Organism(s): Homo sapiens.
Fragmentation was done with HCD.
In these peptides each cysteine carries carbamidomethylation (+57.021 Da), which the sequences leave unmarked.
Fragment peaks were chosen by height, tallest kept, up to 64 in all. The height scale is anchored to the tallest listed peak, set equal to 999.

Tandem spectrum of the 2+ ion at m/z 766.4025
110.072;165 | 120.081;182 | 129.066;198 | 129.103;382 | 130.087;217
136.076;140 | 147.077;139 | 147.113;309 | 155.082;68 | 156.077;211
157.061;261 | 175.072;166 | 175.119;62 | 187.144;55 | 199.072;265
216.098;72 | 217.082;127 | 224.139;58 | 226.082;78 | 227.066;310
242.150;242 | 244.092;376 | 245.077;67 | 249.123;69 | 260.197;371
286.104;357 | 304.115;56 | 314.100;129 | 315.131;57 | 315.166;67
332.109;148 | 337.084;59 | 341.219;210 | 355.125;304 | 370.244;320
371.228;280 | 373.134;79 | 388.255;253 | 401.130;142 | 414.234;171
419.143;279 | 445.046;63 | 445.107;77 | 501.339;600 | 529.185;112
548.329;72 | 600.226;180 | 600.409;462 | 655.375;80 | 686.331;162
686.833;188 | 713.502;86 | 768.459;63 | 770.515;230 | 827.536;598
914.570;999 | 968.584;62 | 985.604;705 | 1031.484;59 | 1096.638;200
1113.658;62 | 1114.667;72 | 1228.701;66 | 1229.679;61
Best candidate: SSEDQASGGIVLQLK [almost certain, 99%]
Molecular formula: C64H110N18O25
Precursor error: +1.0 ppm
Explained intensity: 82%
Cleavages seen: 13 of 14
Source protein: Complement C1q and tumor necrosis factor-related protein 9A (C1QTNF9, P0C862)
Residues: 282-296
Species: Homo sapiens
Measured neutral mass: 1530.790 Da
Matched peaks:
147.11 y1
260.20 y2
388.26 y3
501.34 y4
600.41 y5
713.50 y6
770.52 y7
827.54 y8
914.57 y9
985.60 y10
1113.66 y11
1228.70 y12
175.07 b2
304.12 b3
419.14 b4
129.10 y1-H2O
130.09 y1-NH3
370.24 y3-H2O
371.23 y3-NH3
968.58 y10-NH3
1096.64 y11-NH3
548.33 y11-H2O++
157.06 b2-H2O
286.10 b3-H2O
401.13 b4-H2O
529.19 b5-H2O
600.23 b6-H2O
147.08 a2
199.07 int. SE-H2O
216.10 int. ASG
217.08 int. SE
227.07 int. ED-H2O
242.15 int. LQ
244.09 int. DQ
245.08 int. ED
314.10 int. SED-H2O
315.13 int. DQA
315.17 int. SGGI
332.11 int. SED
341.22 int. VLQ
355.13 int. EDQ-H2O
373.13 int. EDQ
1114.67 y11 13C